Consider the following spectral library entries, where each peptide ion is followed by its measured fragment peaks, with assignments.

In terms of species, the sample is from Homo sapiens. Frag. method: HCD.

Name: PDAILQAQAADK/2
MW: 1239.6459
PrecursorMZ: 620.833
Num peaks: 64
110.0717 3
120.0812 12
129.1027 18 y1-H2O
130.0868 14 y1-NH3
136.0759 7
147.1133 24 y1
164.0347 6
181.0613 20
185.0927 18 a2
198.0882 3
199.0725 11
199.1081 5
200.1037 5 int. QA
213.0877 56 b2
216.0985 84
233.1652 8
242.1509 5 int. LQ
256.1303 3 a3
260.1975 8
261.1597 4
262.1407 12 y2
284.1250 100 b3
284.1565 4
311.1361 5
317.2200 4
329.1831 11
329.7119 6
333.1788 10 y3
343.2352 5
351.2040 12
361.2460 14
369.2143 44 a4
381.2132 6
382.1714 5
397.2095 37 b4
399.2234 5
404.2155 18 y4
460.3114 4
482.2978 12 a5
510.2946 9 b5
515.2498 6 y5-NH3
532.2739 11 y5
561.3594 6
603.3122 36 y6
612.3242 3 p-NH3 2+
638.3554 5 b6
658.4151 41
692.3395 11
713.3587 6 y7-H2O
714.3416 23 y7-NH3
715.3352 6
731.3716 39 y7
756.8746 3
757.3648 5
765.8761 19
769.4512 3
822.4194 16
844.4534 94 y8
900.5082 3
957.5381 19 y9
1028.5757 30 y10
1030.5669 5
1124.5300 4
1143.5955 21 y11
Match confidence: 0.99

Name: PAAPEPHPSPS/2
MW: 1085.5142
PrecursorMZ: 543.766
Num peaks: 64
110.0717 16 Imm-H
115.0872 5
126.0552 7
127.0868 11
129.1025 16
136.0759 5
141.1025 53 a2
147.1130 6
155.0817 16
162.1032 3
166.0614 5
169.0975 100 b2
175.1196 8
185.0925 7 y2-H2O
195.1135 6
203.1031 63 y2
207.1245 9 int. PH-CO
211.8038 8
212.1401 5 a3
226.1192 4
227.1031 10 int. PE
235.1194 26 int. PH
240.1348 50 b3
244.1296 12
245.1139 5
252.1352 6
283.1774 6
324.1558 5 int. PEP
326.1832 5
336.6769 4
341.1826 4
341.2188 4
349.1879 7
350.6747 6 b7 2+
364.1621 4 int. EPH
369.1771 4 y4-H2O
380.2304 4
387.1877 28 y4
419.2046 10 int. PHPS
424.2025 6 y8 2+
433.2189 9
442.7179 5 b9 2+
446.2147 7
453.2465 4
461.2153 27 int. PEPH
466.2316 7 b5
524.2479 5 y5
532.2515 11
595.3205 8
603.2872 9 y6-H2O
621.2995 44 y6
645.3012 10 int. PEPHPS
648.3127 5
672.3485 4 a7
685.3333 6
698.3245 4
700.3407 12 b7
716.3386 5
721.3929 6
847.3950 54 y8
866.4105 4 b9-H2O
884.4294 8 b9
918.4327 35 y9
989.4694 27 y10
Match confidence: 0.99